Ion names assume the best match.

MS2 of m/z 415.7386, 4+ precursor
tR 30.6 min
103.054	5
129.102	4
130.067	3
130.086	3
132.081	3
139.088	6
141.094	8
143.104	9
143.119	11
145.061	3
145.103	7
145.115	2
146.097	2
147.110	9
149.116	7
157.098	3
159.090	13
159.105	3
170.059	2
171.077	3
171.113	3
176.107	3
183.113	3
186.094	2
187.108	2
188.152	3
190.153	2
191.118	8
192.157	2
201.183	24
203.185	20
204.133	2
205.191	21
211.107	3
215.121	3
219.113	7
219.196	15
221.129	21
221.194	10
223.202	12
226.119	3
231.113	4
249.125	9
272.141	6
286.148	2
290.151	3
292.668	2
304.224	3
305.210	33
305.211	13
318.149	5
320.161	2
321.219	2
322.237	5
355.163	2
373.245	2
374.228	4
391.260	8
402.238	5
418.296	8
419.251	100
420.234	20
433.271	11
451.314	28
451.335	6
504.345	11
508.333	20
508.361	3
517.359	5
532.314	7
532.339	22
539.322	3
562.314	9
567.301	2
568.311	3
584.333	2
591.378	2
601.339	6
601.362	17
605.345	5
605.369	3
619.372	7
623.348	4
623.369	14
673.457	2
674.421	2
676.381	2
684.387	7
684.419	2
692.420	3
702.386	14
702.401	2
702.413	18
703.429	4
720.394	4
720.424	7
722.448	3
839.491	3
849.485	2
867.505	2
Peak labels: whole tag = 305.211, int. TFA = 320.161, a1 = 391.260, b1 = 419.251, y1 = 451.314, a2 = 504.345, y2 = 508.333, b2 = 532.339, a3 = 591.378, b3-H2O = 601.362, y3-H2O = 605.345, b3 = 619.372, y3 = 623.369, b4-H2O = 702.413, b4 = 720.424, y4 = 722.448, a5 = 839.491, b5-H2O = 849.485, b5 = 867.505
Best hit: [iTRAQ8plex]-NLSTFAVDGK[iTRAQ8plex] (firm)
PTMs: an iTRAQ 8-plex tag on the N-terminus and an iTRAQ 8-plex tag on K10 | Molecular formula: C60[13C]14H122N18[15N]2O22 | Calculated monoisotopic mass: 1658.9453 Da | Explained intensity: 36% | Precursor neutral mass: 1658.925 Da | Stretches of unproven order: none

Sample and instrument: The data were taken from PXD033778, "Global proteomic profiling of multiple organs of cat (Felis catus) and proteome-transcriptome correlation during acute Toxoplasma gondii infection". Sample: Felis catus. Sample details: time: 7 days post-infection. Proteolysis: trypsin. Measurements were performed with TripleTOF 5600 as the instrument.